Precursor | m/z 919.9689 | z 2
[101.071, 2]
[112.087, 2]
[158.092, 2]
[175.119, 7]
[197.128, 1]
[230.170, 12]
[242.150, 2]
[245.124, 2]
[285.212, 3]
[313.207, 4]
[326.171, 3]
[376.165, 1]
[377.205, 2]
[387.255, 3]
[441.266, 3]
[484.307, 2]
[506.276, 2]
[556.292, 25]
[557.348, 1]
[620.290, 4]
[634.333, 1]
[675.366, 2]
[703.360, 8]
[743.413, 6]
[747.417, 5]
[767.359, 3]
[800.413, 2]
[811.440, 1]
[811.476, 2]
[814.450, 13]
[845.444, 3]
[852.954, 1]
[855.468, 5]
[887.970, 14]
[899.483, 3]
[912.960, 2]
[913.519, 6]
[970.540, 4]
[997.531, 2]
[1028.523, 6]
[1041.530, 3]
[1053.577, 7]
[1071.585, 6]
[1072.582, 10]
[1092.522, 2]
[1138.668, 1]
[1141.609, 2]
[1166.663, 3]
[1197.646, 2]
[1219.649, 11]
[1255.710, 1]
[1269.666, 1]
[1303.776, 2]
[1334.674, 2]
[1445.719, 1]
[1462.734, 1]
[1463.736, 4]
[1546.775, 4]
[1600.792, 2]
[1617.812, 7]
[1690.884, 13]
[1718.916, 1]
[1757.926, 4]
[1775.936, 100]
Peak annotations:
| m/z | ion |
|---|---|
| 101.071 | Q immonium |
| 112.087 | R-NH3 immonium |
| 158.092 | y1-NH3 |
| 175.119 | y1 |
| 230.170 | intact tag |
| 245.124 | y2-NH3 |
| 376.165 | y3-NH3 |
| 377.205 | b1 |
| 441.266 | b2-CH4SO |
| 506.276 | y4 |
| 556.292 | b3-CH4SO |
| 620.290 | b3 |
| 634.333 | y5 |
| 703.360 | b4-CH4SO |
| 747.417 | y6 |
| 767.359 | b4 |
| 800.413 | b5-CH4SO |
| 887.970 | p-CH4SO²⁺ |
| 899.483 | b6-CH4SO |
| 1028.523 | b7-CH4SO |
| 1072.582 | y9 |
| 1092.522 | b7 |
| 1141.609 | b8-CH4SO |
| 1219.649 | y10 |
| 1269.666 | b9-CH4SO |
| 1334.674 | y11 |
| 1445.719 | y12-NH3 |
| 1462.734 | y12 |
Best hit: (+229.16)-M(+15.99)QDFPVEIQLMSR
Posterior probability: 0.99
Not ruled out: n/a
Modifications: a TMT 6/10/11-plex tag on the N-terminus and oxidation on M1
Formula: C77[13C]4H132N19[15N]O24S2
Monoisotopic mass: 1837.9269 Da
Intensity explained: 38%
Protein match: Transcription-repair-coupling factor (mfd, Q99WA0)
Species: Staphylococcus aureus
Measured neutral mass: 1837.923 Da
Order not fixed by the main ion series: P5-E7, L10-S12

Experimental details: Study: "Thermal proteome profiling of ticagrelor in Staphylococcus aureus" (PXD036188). The origin of the sample is Staphylococcus aureus. Experimental condition: tmt mix: ticagrelor doses and temperatures (2D thermal proteome profiling). The digesting enzyme was trypsin. The peptides were measured on Q Exactive.